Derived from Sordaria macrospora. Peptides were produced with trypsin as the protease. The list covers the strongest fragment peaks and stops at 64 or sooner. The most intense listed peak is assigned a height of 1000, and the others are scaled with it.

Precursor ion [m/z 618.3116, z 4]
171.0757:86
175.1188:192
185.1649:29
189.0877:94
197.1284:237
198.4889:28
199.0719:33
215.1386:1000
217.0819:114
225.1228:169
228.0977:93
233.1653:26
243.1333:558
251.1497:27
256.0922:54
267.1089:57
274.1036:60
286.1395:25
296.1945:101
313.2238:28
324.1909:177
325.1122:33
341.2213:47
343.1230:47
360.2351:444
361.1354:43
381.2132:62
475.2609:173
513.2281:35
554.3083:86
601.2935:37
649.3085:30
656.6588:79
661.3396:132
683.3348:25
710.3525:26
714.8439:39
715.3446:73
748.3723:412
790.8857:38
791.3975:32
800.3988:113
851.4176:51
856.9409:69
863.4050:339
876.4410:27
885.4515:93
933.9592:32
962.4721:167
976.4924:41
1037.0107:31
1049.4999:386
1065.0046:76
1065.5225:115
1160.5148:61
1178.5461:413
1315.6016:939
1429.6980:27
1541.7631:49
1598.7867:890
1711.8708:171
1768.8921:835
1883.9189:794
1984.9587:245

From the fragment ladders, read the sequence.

Precursor m/z 618.3116, charge 4+, neutral mass 2469.217 Da.

y ladder, read from the C-terminal end, beginning with water plus a proton (19.018):
y1 175.1188: +156.1010 = R
y3 360.2351: +185.1163 = maybe G + K; order not shown
y4 475.2609: +115.0258 = D
y5 661.3396: +186.0787 = W
y6 748.3723: +87.0327 = S
y7 863.4050: +115.0327 = a gap consistent with D
y8 962.4721: +99.0671 = V
y9 1049.4999: +87.0278 = S
y10 1178.5461: +129.0462 = E
y11 1315.6016: +137.0555 = H
y13 1541.7631: +226.1615 = a gap consistent with L/I + L/I
y14 1598.7867: +57.0236 = G
y15 1711.8708: +113.0841 = L/I
y16 1768.8921: +57.0213 = G
y17 1883.9189: +115.0268 = D
y18 1984.9587: +101.0398 = T
Intact peptide (MH+) less the final y ion: 485.27 = unidentified residues

What the steps support is {485.27}TDGLG{226.1615}HESV{115.0327}SWD{185.1163}R; they leave the rest open. Read L as L or I.

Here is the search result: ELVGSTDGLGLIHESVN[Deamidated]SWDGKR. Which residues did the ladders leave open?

The gap of 485.27 is ELVGS, calculated 485.249.
The gap of 226.1615 is LI, calculated 226.168.
The gap of 115.0327 is N[Deamidated], calculated 115.027.
The gap of 185.1163 is GK, calculated 185.116.
The peptide's calculated mass is 2469.214 Da.

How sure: high
Fragment ions:
ion	m/z
internal-ST-H2O	171.0757
y1	175.1188
internal-ST	189.0877
internal-TD-H2O	199.0719
a2	215.1386
internal-TD	217.0819
b2-H2O	225.1228
b2	243.1333
internal-IH	251.1497
internal-TDG-H2O	256.0922
internal-HE	267.1089
internal-TDG	274.1036
internal-DGL	286.1395
b3-H2O	324.1909
y3	360.2351
internal-GSTD	361.1354
b4-H2O	381.2132
y4	475.2609
y5	661.3396
y20^3	710.3525
y12^2	714.8439
y6	748.3723
y14-H2O^2	790.8857
y7	863.4050
y16-NH3^2	876.4410
y17-NH3^2	933.9592
y8	962.4721
y9	1049.4999
y20^2	1065.0046
y10	1178.5461
y11	1315.6016
y13	1541.7631
y14	1598.7867
y15	1711.8708
y16	1768.8921
y17	1883.9189
y18	1984.9587